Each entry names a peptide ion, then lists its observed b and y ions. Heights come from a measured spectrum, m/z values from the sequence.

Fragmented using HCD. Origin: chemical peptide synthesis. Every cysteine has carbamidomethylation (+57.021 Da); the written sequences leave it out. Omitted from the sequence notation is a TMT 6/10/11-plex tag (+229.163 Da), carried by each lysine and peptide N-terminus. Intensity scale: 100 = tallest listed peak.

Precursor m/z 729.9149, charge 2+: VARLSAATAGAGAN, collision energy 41
133.061	73	y1
204.098	16	y2
261.119	7	y3
329.239	19	b1
332.156	2	y4
389.178	4	y5
400.276	18	b2
449.787	10	b7(2+)
460.215	1	y6
500.311	25	b8(2+)
535.830	30	b9(2+)
556.377	5	b3
564.340	100	b10(2+)
599.859	61	b11(2+)
628.370	92	b12(2+)
663.888	15	b13(2+)
756.493	3	b5
827.530	4	b6
898.567	6	b7
999.615	7	b8
1070.652	6	b9
1127.673	13	b10
1130.591	5	y13
1198.711	2	b11
1255.732	5	b12

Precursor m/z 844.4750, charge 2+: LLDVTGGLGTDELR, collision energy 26
175.119	20	y1
288.203	51	y2
343.254	40	b1
417.246	56	y3
456.338	27	b2
532.273	3	y4
571.365	100	b3
633.320	2	y5
670.434	24	b4
690.342	8	y6
771.481	17	b5
803.426	3	y7
828.503	8	b6
860.447	6	y8
885.524	10	b7
917.469	17	y9
998.608	14	b8
1018.516	25	y10
1055.630	4	b9
1117.585	64	y11
1156.677	4	b10
1232.612	21	y12
1271.704	31	b11
1345.696	26	y13
1400.747	22	b12
1513.831	7	b13

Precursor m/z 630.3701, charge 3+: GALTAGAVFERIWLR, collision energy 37
120.081	18	Imm-F
175.119	100	y1
287.192	8	b1
288.203	8	y2
358.229	12	b2
372.237	39	y5(2+)
436.759	4	y6(2+)
471.313	17	b3
474.282	13	y3
510.293	3	y7(2+)
559.827	3	y8(2+)
572.361	23	b4
587.366	16	y4
595.346	2	y9(2+)
623.856	2	y10(2+)
643.398	11	b5
651.872	24	b11(2+)
659.375	6	y11(2+)
700.419	42	b6
708.414	16	b12(2+)
709.899	10	y12(2+)
743.468	10	y5
766.441	8	y13(2+)
771.456	54	b7
801.454	40	b13(2+)
801.959	37	y14(2+)
857.996	32	b14(2+)
870.525	16	b8
872.510	2	y6
1017.593	3	b9
1146.636	4	b10

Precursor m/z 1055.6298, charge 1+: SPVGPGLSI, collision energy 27
317.202	33	b1
414.255	2	b2
486.292	17	y5
513.323	76	b3
543.314	23	y6
570.345	57	b4
642.382	2	y7
667.398	2	b5
724.419	13	b6
739.435	100	y8
837.503	50	b7
924.535	26	b8

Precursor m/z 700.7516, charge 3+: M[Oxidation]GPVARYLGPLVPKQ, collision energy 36
301.197	10	y3(2+)
377.206	5	b1
429.247	5	b6(2+)
504.334	5	y2
601.387	100	y3
700.456	65	y4
750.434	5	b12(2+)
834.014	10	y13(2+)
862.525	25	y14(2+)
910.592	5	y6
967.614	5	y7

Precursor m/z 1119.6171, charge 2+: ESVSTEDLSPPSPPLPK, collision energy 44
359.213	23	b1
376.276	13	y1
446.245	31	b2
473.328	100	y2
531.331	1	y8(2+)
545.313	19	b3
586.413	7	y3
632.345	15	b4
683.465	12	y4
733.393	6	b5
780.518	28	y5
862.436	8	b6
867.550	3	y6
964.603	2	y7
977.462	52	b7
1061.656	5	y8
1090.547	8	b8
1177.579	9	b9

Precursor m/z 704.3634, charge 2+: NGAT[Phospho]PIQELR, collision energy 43
175.119	100	y1
288.203	70	y2
344.213	36	b1
401.235	36	b2
417.246	7	y3
472.272	37	b3
545.304	16	y4
658.388	3	y5
755.441	51	y6

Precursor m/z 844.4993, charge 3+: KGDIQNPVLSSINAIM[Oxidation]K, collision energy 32
318.701	2	y3(2+)
376.276	21	y1
380.242	29	b3(2+)
411.241	1	y5(2+)
436.784	4	b4(2+)
500.813	22	b5(2+)
523.311	21	y2
557.835	93	b6(2+)
587.428	2	b1
606.361	42	b7(2+)
611.357	1	y9(2+)
636.395	15	y3
655.895	100	b8(2+)
707.432	12	y4
709.418	5	y11(2+)
712.437	57	b9(2+)
755.953	25	b10(2+)
759.477	9	b3
799.469	12	b11(2+)
821.475	35	y5
856.011	5	b12(2+)
872.561	4	b4
913.033	14	b13(2+)
934.559	7	y6
948.551	14	b14(2+)
1000.619	6	b5
1005.093	3	b15(2+)
1021.591	8	y7
1108.623	16	y8
1114.662	16	b6
1221.707	10	y9
1310.783	2	b8
1417.829	3	y11

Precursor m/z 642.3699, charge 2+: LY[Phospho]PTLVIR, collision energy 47
175.119	100	y1
288.203	23	y2
343.254	59	b1
387.271	18	y3
500.355	12	y4
586.284	64	b2
601.403	4	y5
683.337	2	b3
698.456	18	y6
784.384	21	b4
897.468	8	b5
941.486	3	y7
996.537	3	b6
1109.621	3	b7